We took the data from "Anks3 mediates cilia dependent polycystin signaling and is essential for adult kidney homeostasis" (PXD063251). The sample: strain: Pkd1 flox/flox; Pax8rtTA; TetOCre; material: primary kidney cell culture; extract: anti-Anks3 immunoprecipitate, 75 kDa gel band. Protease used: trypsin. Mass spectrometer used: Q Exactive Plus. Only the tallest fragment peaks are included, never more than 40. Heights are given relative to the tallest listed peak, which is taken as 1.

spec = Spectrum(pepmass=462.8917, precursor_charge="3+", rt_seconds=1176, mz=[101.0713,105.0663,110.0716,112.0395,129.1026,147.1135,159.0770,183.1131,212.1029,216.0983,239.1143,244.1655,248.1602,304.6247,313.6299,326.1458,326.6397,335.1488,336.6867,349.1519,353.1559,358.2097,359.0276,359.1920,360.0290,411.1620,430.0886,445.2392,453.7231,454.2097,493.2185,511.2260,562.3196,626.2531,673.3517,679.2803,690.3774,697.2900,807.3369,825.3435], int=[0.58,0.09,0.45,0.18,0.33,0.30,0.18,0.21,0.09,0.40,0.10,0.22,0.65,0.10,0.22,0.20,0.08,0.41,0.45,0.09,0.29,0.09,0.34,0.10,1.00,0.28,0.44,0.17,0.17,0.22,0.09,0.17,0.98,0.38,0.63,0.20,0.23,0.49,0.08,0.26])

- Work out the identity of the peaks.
  y1 +K: 147.11
y2 +T: 248.16
y5 +VSQ: 562.32
y6 +Q: 690.38
b2 +SQ: 216.10
b3 +H: 353.16
b5 +TG: 511.23
b6 +N(deam): 626.25
b6^2: 313.63
b7 +A: 697.29
b7^2: 349.15
b8 +Q: 825.34
y1-H2O: 129.10
y3-H2O: 358.21
y3-NH3: 359.19
y4-H2O: 445.24
y6-NH3: 673.35
y6-H2O^2: 336.69
b3-H2O: 335.15
b5-H2O: 493.22
b6-H2O^2: 304.62
b7-H2O: 679.28
b8-H2O: 807.34
internal TG: 159.08
internal HT: 239.11
internal HTGN(deam): 411.16
immonium Q: 101.07
immonium H: 110.07

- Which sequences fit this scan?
  SQHTGN(deam)AQVSQTK (almost certain, 99%)

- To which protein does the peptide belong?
  ATP-dependent RNA helicase DDX1 (Ddx1, Q91VR5), residues 269 to 281.